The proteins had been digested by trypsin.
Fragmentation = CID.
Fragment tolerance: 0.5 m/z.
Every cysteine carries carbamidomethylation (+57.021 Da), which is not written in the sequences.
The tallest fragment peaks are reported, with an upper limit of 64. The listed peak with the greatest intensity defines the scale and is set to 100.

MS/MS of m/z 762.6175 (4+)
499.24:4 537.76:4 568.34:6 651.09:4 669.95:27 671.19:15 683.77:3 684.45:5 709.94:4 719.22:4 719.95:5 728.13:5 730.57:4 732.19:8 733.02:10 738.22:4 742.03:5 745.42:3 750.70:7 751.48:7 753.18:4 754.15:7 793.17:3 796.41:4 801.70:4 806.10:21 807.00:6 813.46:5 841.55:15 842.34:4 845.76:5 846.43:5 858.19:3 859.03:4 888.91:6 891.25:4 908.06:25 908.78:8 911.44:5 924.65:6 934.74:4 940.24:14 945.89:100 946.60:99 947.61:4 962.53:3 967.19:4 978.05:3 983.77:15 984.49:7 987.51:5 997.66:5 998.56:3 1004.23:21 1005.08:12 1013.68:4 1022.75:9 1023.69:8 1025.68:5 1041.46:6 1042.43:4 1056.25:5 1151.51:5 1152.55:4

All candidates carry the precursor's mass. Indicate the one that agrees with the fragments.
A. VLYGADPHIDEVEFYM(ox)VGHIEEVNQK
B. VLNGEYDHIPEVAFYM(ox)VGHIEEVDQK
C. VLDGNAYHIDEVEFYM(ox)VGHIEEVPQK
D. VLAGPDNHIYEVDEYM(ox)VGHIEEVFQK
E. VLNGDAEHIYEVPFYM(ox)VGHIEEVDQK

B - VLNGEYDHIPEVAFYM(ox)VGHIEEVDQK. Counting the matched b and y ions gives 15 for A, 24 for B, 13 for C, 7 for D and 18 for E.

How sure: near certain, 99%
Annotation:
806.10 y13^2
841.55 y14^2
1004.23 y17^2
669.95 y17^3
908.06 y23^3
945.89 y24^3
983.77 y25^3
1041.46 b9
946.60 y16-H2O^2
1042.43 b9 13C